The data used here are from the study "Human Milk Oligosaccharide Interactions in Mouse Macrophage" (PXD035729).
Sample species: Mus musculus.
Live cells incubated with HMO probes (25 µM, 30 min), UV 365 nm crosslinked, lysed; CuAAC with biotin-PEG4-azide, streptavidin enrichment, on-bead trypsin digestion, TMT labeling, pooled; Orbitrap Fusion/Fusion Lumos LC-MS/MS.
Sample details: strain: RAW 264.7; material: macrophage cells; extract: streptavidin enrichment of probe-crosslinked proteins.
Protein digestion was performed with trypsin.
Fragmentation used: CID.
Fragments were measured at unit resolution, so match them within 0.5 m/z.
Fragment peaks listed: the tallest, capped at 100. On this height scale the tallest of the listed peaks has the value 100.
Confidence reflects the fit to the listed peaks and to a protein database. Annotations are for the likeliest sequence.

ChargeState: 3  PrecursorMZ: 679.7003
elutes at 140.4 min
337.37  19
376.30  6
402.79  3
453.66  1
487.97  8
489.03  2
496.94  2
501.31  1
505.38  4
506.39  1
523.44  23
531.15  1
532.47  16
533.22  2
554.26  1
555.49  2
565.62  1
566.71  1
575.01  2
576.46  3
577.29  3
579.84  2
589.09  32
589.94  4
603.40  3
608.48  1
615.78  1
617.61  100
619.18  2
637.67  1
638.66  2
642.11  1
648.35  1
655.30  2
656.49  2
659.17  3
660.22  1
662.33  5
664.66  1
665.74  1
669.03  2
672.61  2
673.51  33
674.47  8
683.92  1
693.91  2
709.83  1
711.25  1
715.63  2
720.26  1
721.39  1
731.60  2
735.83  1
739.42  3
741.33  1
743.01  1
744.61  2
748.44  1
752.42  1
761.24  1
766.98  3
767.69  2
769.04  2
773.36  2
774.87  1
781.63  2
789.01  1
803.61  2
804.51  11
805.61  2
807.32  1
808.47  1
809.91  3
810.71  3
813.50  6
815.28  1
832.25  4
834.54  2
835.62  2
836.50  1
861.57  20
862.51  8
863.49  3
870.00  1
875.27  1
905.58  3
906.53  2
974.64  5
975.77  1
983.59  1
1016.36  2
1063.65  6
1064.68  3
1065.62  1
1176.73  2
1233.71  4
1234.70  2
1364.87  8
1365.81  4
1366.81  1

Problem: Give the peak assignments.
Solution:
ion	m/z
y1	376.30
y2	505.38
y3	576.46
y4	673.51
y4^2	337.37
y5	804.51
y5^2	402.79
y6	861.57
y7	974.64
b5	834.54
b6	905.58
b8	1063.65
b8^2	532.47
b9	1176.73
b9^2	589.09
b10	1233.71
b10^2	617.61
b11	1364.87
b13^2	766.98
y8^2 or b8-H2O^2	523.44
y2 isotope	506.39
y4 isotope	674.47
y5 isotope	805.61
y6 isotope	862.51
b6 isotope	906.53
y7 isotope	975.77
b8 isotope	1064.68
b10 isotope	1234.70
b11 isotope	1365.81

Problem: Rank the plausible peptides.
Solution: [TMT6plex]-GVDWFASAIGMPAEK[TMT6plex]
Confidence in the match: high, 99%

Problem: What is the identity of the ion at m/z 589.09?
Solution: The annotation at m/z 589.09 is b9^2, which stands for the first 9 residues (GVDWFASAI), charge 2+.

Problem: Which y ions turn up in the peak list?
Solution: y1, y2, y3, y4, y5, y6 and y7.

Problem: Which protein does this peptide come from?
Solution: Major facilitator superfamily domain-containing protein 10 (Mfsd10, Q9D2V8), residues 68 to 82.